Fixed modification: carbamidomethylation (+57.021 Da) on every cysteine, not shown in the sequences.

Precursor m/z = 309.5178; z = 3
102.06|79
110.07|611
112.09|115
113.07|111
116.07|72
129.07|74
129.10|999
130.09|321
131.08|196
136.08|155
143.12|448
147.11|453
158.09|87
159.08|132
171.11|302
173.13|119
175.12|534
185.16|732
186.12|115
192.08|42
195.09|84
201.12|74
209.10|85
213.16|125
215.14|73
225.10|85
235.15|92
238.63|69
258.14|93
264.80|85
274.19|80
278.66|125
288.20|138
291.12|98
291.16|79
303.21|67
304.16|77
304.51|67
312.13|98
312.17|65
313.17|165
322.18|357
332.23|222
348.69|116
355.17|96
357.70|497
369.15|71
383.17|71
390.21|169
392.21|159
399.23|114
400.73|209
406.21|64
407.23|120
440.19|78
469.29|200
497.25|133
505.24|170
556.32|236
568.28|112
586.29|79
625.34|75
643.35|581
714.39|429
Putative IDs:
1) IVASSHGKK | 99%
Monoisotopic mass: 925.5345 Da | Share of listed intensity explained: 68% | Bond coverage: 7 of 8 | From protein: SWI/SNF-related matrix-associated actin-dependent regulator of chromatin subfamily B member 1 (SMARCB1, Q12824) | Taxon: Homo sapiens | Order not fixed by the main ion series: G7-K8
Ion assignments: 110.07 (imm H), 129.10 (y(1)-H2O), 130.09 (y(1)-NH3), 131.08 (int(AS-CO)), 143.12 (int(VA-CO)), 147.11 (y(1)), 159.08 (int(AS)), 171.11 (int(VA)), 185.16 (a(2)), 186.12 (int(GK)), 195.09 (int(HG)), 213.16 (b(2)), 225.10 (int(SH)), 235.15 (y(4) 2+), 258.14 (int(VAS)), 278.66 (y(5) 2+), 312.13 (int(SSH)), 313.17 (y(6)-H2O 2+), 322.18 (y(6) 2+), 332.23 (y(3)), 348.69 (y(7)-H2O 2+), 357.70 (y(7) 2+), 369.15 (int(SSHG)), 383.17 (int(ASSH)), 407.23 (y(8) 2+), 469.29 (y(4)), 556.32 (y(5)), 625.34 (y(6)-H2O), 643.35 (y(6)), 714.39 (y(7))

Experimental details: organism=Homo sapiens. Experimental condition: material: cell line; strain: TYKNUCP. Cleaved with trypsin. Ion dissociation was performed by HCD.